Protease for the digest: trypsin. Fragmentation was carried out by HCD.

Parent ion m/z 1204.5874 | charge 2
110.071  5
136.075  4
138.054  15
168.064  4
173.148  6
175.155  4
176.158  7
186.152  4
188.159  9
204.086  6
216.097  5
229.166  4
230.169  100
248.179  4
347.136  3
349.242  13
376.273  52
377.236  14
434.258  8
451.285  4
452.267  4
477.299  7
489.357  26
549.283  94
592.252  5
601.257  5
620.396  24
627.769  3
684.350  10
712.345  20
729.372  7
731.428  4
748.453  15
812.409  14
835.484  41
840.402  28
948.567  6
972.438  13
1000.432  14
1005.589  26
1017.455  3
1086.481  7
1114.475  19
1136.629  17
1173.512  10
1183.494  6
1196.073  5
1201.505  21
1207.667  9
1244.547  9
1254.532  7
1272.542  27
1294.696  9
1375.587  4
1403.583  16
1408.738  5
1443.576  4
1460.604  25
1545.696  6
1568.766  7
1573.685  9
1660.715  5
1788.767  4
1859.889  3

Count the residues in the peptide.
A total of 17 residues.

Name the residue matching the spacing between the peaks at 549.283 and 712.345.
The two peaks differ by 163.062; this matches tyrosine (Y), residue mass 163.063.

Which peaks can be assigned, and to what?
{"y1": 376.273, "y2": 489.357, "y3": 620.396, "y4": 748.453, "y5": 835.484, "y6": 948.567, "y7": 1005.589, "y8": 1136.629, "y9": 1207.667, "y10": 1294.696, "y11": 1408.738, "y12": 1568.766, "y14": 1859.889, "b1": 377.236, "b2": 434.258, "b3": 549.283, "b4": 712.345, "b5": 840.402, "b6": 1000.432, "b7": 1114.475, "b8": 1201.505, "b9": 1272.542, "b10": 1403.583, "b11": 1460.604, "b12": 1573.685, "b13": 1660.715, "b14": 1788.767, "y4-17": 731.428, "b8-18": 1183.494, "b9-18": 1254.532, "b11-17": 1443.576, "a1": 349.242, "a4": 684.350, "a5": 812.409, "a6": 972.438, "a7": 1086.481, "a8": 1173.512, "a9": 1244.547, "a10": 1375.587, "a12": 1545.696, "precursor-17(2+)": 1196.073, "int(SQ)": 216.097, "int(SQM)": 347.136, "Y immonium": 136.075, "whole tag": 230.169}

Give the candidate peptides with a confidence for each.
[+229.1629]-FGDYQC[+57.0215]NSAMGISQMLK[+229.1629] (confident)